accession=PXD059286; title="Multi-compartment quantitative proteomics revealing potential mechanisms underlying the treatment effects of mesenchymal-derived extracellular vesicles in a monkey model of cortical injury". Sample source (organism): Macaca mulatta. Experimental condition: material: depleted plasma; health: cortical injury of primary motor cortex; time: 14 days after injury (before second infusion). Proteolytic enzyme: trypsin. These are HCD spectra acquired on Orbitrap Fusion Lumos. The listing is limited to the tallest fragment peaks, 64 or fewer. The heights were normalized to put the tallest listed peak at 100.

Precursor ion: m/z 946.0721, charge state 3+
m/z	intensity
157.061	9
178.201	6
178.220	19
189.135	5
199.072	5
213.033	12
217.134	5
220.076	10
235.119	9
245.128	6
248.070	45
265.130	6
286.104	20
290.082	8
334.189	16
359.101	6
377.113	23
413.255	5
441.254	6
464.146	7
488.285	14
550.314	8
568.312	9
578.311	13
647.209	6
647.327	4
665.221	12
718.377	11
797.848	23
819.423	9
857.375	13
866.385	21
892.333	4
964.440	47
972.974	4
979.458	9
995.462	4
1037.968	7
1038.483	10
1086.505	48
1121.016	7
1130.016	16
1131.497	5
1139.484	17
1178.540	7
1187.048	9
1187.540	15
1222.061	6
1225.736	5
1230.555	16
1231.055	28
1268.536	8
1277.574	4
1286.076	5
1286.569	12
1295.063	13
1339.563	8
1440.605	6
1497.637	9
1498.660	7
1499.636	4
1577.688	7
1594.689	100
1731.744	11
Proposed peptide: SC(+57.02)ESNSPFPVHPGTAEC(+57.02)C(+57.02)TTEGLER(+14.02) (likely); else SC(+57.02)ESNSPFPVHPGTAEC(+57.02)C(+57.02)TTEGLE(+14.02)R (unlikely)
The doubt is over which residue is modified.
Source protein: Vitamin D-binding protein (GC, F6WR51)
Organism: Macaca mulatta
Observed mass: 2835.194 Da
Annotation for the leading candidate: {"y1": 189.135, "internal PF-CO": 217.134, "a2": 220.076, "internal HP": 235.119, "internal PF": 245.128, "b2": 248.070, "internal C(+57.02)E": 290.082, "internal PVH": 334.189, "b3-H2O": 359.101, "b3": 377.113, "y3-H2O": 413.255, "internal PFPV": 441.254, "b4": 464.146, "y4": 488.285, "internal PFPVH": 578.311, "b6-H2O": 647.209, "b6": 665.221, "y6": 718.377, "y14++": 797.848, "y7": 819.423, "y15-H2O++": 857.375, "y15++": 866.385, "y17++": 964.440, "y8": 979.458, "y18++": 1037.968, "y19++": 1086.505, "y20-H2O++": 1121.016, "y20++": 1130.016, "y9": 1139.484, "y21++": 1187.048, "y21++ isotope": 1187.540, "y22++": 1230.555, "y22++ isotope": 1231.055, "y10": 1268.536, "y23-H2O++": 1286.076, "y23-NH3++": 1286.569, "y23++": 1295.063, "b12": 1339.563, "y12": 1440.605, "b14": 1497.637, "y14": 1594.689, "y15": 1731.744}